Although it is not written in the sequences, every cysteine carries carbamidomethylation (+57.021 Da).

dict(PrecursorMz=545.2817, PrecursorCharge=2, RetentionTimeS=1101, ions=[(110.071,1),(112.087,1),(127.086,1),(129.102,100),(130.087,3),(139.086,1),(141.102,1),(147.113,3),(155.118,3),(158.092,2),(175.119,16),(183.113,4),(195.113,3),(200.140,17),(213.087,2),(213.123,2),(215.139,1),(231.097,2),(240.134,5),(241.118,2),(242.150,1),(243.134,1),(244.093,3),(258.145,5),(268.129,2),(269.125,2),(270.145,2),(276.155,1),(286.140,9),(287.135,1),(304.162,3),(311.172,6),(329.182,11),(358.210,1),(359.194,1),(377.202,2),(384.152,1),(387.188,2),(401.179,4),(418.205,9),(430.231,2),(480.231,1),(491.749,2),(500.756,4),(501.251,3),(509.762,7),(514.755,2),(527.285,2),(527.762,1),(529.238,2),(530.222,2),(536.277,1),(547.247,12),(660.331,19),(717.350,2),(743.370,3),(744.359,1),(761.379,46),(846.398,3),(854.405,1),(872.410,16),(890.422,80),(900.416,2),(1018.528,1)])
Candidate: AKQ(deam)TLENER, 99%
Calculated monoisotopic mass: 1088.5462 Da
Error: +2.4 ppm
Bonds covered: 8 of 8
Source protein: Myosin-9 (MYH9, P35579)
Protein's organism: Homo sapiens
Observed mass: 1088.549 Da
Ion assignments: immonium R-NH3 (112.09) | y1-NH3 (158.09) | y1 (175.12) | b2-NH3 (183.11) | b2 (200.14) | internal Q(deam)T-H2O (213.09) | internal TL (215.14) | internal Q(deam)T (231.10) | internal LE (243.13) | internal EN (244.09) | internal KQ(deam) (258.15) | y2-NH3 (287.14) | y2 (304.16) | b3-H2O (311.17) | b3 (329.18) | internal KQ(deam)T (359.19) | y3-NH3 (401.18) | y3 (418.21) | b4 (430.23) | y8-H2O^2 (500.76) | y8-NH3^2 (501.25) | y8^2 (509.76) | y4-H2O (529.24) | y4-NH3 (530.22) | precursor-H2O^2 (536.28) | y4 (547.25) | y5 (660.33) | y6-H2O (743.37) | y6-NH3 (744.36) | y6 (761.38) | y7-H2O (872.41) | y7 (890.42)

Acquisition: Sample source (organism): Homo sapiens. Experimental condition: clinical group: histologically normal; time: adult; material: platelets; extract: SDS-PAGE gel protein fractionation; method: gel fractionation, LTQ Orbitrap Elite; fraction: 01. Digestion protease: trypsin. Fragmentation was done with HCD.